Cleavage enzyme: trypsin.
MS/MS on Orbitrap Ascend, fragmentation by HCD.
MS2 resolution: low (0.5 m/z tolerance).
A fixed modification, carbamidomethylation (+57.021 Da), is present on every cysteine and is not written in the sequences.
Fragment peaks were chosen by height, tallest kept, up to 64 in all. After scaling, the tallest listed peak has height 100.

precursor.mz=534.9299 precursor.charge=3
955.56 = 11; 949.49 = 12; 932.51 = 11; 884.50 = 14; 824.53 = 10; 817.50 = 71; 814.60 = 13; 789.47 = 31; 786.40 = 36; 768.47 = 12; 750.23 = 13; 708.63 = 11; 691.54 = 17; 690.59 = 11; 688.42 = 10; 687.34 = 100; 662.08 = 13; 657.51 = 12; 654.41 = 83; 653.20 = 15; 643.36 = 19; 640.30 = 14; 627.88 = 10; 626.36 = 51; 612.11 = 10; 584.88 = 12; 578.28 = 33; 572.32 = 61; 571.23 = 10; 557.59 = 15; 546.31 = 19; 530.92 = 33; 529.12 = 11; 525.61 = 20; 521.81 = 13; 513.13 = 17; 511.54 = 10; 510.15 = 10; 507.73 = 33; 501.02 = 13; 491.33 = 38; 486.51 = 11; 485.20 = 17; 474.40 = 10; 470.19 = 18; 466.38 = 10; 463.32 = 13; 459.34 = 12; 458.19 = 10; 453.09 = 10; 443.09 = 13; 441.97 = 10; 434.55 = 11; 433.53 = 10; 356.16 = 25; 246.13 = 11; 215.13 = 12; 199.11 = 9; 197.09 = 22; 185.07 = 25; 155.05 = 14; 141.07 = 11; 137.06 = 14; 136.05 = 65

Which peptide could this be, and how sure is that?
R(+10)GPGLYYVDSEGNR(+10) [very strong]

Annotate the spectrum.
  185.07 y1 +R(+10)
  356.16 y3 +GN
  485.20 y4 +E
  572.32 y5 +S
  687.34 y6 +D
  786.40 y7 +V
  949.49 y8 +Y
  690.59 y12^2+
  491.33 b5
  654.41 b6 +Y
  817.50 b7 +Y
  463.32 a5
  626.36 a6
  529.12 prec-H2O^3+
  136.05 Imm-Y
  688.42 y6 iso1

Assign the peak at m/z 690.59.
For m/z 690.59, the assignment is y12^2+: the last 12 residues (PGLYYVDSEGNR), charge 2+.

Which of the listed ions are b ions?
b5, b6 and b7.

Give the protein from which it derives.
Proteasome subunit beta type-5 (PSMB5, P28074), residues 166 to 179.